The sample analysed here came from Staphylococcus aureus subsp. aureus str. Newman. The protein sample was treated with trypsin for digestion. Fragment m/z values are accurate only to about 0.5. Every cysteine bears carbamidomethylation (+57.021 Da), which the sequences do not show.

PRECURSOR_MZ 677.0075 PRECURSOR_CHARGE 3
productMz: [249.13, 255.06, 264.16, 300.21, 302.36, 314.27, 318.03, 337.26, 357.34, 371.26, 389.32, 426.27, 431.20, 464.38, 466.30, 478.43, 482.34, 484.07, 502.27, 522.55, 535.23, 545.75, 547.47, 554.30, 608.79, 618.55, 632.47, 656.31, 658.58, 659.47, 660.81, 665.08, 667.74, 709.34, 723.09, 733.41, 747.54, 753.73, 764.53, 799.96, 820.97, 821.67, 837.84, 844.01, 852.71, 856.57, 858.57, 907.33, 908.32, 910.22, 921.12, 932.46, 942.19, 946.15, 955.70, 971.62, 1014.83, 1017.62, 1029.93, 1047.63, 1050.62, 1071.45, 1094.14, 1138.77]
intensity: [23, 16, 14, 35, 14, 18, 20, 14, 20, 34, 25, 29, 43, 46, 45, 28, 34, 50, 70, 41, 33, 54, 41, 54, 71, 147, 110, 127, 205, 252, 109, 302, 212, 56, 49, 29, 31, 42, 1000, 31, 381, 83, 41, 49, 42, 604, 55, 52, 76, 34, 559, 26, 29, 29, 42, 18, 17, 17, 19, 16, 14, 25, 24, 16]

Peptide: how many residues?
Length: 17 residues.

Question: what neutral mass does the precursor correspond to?
By the relation M = (m/z − 1.00728) × 3, M is 2028.001 Da.

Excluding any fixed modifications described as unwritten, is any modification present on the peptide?
None to report.

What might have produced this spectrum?
STEALYEQQQQIQHGIR, high, 99%

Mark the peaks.
  764.53 y12^2
  856.57 y14^2
  921.12 y15^2
  820.97 y13^2
  665.08 b6
  618.55 y10^2
  502.27 b5
  554.30 y9^2
  484.07 b5-H2O
  318.03 b3